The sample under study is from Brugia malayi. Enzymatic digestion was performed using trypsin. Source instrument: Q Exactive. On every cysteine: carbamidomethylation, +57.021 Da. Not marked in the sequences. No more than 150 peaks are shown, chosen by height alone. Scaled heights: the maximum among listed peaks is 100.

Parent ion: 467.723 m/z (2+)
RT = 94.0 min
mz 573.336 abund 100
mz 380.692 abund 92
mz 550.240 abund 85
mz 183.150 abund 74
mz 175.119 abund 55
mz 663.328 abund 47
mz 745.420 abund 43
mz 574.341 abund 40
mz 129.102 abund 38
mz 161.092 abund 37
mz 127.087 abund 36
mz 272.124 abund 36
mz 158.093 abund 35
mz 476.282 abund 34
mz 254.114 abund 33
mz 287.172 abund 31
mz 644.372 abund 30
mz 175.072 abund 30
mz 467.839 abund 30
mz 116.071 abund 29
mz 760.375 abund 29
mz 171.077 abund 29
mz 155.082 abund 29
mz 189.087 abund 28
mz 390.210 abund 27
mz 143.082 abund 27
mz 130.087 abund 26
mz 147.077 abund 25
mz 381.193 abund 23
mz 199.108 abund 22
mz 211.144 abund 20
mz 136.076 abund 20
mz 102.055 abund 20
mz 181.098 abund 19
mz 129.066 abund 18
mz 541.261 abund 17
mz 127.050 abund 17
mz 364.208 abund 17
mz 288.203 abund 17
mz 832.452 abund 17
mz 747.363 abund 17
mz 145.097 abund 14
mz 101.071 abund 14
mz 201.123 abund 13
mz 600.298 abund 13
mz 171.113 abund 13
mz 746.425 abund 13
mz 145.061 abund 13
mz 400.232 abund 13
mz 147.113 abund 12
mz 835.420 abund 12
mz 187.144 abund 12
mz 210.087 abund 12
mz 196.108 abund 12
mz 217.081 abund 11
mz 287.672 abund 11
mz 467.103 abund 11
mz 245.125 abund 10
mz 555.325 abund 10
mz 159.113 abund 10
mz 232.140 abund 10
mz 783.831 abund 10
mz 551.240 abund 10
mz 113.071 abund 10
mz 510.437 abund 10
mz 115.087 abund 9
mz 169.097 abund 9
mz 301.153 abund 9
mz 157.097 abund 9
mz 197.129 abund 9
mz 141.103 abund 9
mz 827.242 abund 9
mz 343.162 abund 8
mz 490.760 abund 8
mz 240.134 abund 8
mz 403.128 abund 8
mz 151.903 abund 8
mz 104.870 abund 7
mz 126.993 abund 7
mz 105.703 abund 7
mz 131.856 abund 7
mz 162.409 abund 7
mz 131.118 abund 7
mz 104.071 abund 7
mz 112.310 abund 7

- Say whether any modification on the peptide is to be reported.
  Nope.

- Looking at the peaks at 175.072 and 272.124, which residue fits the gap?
  Observed difference: 97.052. Matching residue: proline (P). Residue mass: 97.053.

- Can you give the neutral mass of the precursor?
  Neutral mass = 2 × (m/z − 1.00728) = 933.431 Da.

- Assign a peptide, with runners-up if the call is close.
  SSPICGTGR (confidence 99%)

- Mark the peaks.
  380.692  y7^2
550.240  y5
175.119  y1
663.328  y6
272.124  b3
158.093  y1-NH3
254.114  b3-H2O
175.072  b2
760.375  y7
390.210  y4
147.077  a2
381.193  y7^2 iso1
232.140  y2
551.240  y5 iso1

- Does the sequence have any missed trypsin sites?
  There are none.

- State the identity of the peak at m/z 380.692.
  The peak at m/z 380.692 is y7^2: the last 7 residues (PICGTGR), charge 2+.

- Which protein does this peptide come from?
  peroxidase (bma-mlt-7, A0A0H5SIB9), residues 302 to 310.

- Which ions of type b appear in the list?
  b2 and b3.